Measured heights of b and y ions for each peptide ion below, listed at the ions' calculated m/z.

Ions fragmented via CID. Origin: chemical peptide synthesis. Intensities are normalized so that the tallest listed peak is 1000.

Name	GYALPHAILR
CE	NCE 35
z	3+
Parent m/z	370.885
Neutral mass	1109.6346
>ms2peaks
m=175.119;h=13 y1+
m=201.147;h=2 y3++
m=221.092;h=106 b2+
m=236.666;h=1 y4++
m=288.203;h=3 y2+
m=292.129;h=21 b3+
m=305.195;h=10 y5++
m=320.166;h=3 b6++
m=353.722;h=82 y6++
m=355.685;h=12 b7++
m=401.287;h=3 y3+
m=405.213;h=10 b4+
m=410.264;h=53 y7++
m=412.227;h=1 b8++
m=445.782;h=1000 y8++
m=468.769;h=1 b9++
m=472.324;h=5 y4+
m=502.266;h=1 b5+
m=527.314;h=2 y9++
m=609.383;h=1 y5+
m=706.436;h=5 y6+
m=710.362;h=1 b7+
m=823.446;h=1 b8+

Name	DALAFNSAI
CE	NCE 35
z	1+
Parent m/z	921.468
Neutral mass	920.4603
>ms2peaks
m=290.171;h=1 y3+
m=300.155;h=10 b3+
m=371.193;h=37 b4+
m=404.214;h=25 y4+
m=518.261;h=138 b5+
m=551.282;h=114 y5+
m=622.320;h=81 y6+
m=632.304;h=101 b6+
m=719.336;h=323 b7+
m=735.404;h=95 y7+
m=790.373;h=1000 b8+
m=806.441;h=5 y8+

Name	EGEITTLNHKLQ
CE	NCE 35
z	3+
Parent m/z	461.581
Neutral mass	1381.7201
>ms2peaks
m=147.076;h=2 y1+
m=187.071;h=1 b2+
m=260.160;h=1 y2+
m=263.161;h=2 y4++
m=316.114;h=1 b3+
m=320.182;h=16 y5++
m=376.724;h=29 y6++
m=427.248;h=186 y7++
m=429.198;h=2 b4+
m=477.772;h=1000 y8++
m=498.243;h=1 b9++
m=525.314;h=7 y4+
m=530.246;h=1 b5+
m=534.314;h=83 y9++
m=562.291;h=1 b10++
m=598.835;h=19 y10++
m=618.833;h=3 b11++
m=627.346;h=2 y11++
m=631.293;h=1 b6+
m=639.357;h=2 y5+
m=744.377;h=1 b7+
m=752.441;h=1 y6+
m=853.489;h=1 y7+
m=995.479;h=1 b9+